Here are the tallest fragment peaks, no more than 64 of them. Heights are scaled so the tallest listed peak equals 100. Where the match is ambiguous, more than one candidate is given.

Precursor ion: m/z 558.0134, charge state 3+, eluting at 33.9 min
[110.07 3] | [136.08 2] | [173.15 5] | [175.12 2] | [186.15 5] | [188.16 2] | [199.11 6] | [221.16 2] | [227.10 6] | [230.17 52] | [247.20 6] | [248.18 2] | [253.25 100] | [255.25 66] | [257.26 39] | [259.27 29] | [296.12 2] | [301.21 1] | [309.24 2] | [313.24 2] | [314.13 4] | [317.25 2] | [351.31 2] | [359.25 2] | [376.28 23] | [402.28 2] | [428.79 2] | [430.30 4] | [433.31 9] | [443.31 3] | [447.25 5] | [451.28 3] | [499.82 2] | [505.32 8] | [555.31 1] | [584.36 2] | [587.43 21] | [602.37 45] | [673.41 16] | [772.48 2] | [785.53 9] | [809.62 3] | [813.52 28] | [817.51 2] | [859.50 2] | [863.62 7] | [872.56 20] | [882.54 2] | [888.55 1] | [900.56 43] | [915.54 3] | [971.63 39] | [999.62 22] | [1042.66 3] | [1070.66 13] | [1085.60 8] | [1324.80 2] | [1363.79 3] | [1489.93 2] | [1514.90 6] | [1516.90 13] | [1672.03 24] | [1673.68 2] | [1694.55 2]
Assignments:
m/z 376.28: y(1)
m/z 505.32: y(2)
m/z 602.37: y(3)
m/z 673.41: y(4)
m/z 772.48: y(5)
m/z 859.50: y(6)
m/z 1085.60: y(8)
m/z 587.43: b(1)
m/z 813.52: b(3)
m/z 900.56: b(4)
m/z 999.62: b(5)
m/z 1070.66: b(6)
m/z 584.36: b(7)^2+
m/z 359.25: y(1)-17
m/z 882.54: b(4)-18
m/z 785.53: a(3)
m/z 872.56: a(4)
m/z 971.63: a(5)
m/z 1042.66: a(6)
m/z 1672.03: precursor
m/z 296.12: int PES-18
m/z 314.13: int PES
m/z 230.17: cleaved tag
Best match: [+229.1629]-K[+229.1629]PESVAPEK[+229.1629]
Match probability: 99%
Bond coverage: 7 of 8
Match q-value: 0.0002
Protein match: AAA+ ATPase domain-containing protein (KIW84_070795, A0A9D4VH48)
Protein positions: 490-498
Precursor neutral mass: 1671.018 Da
Stretches of unproven order: P2-E3

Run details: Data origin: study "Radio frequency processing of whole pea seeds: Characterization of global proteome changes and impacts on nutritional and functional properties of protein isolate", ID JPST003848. The sample was sourced from Lathyrus oleraceus subsp. oleraceus. Cleaved with trypsin. Analysis was carried out on Q Exactive.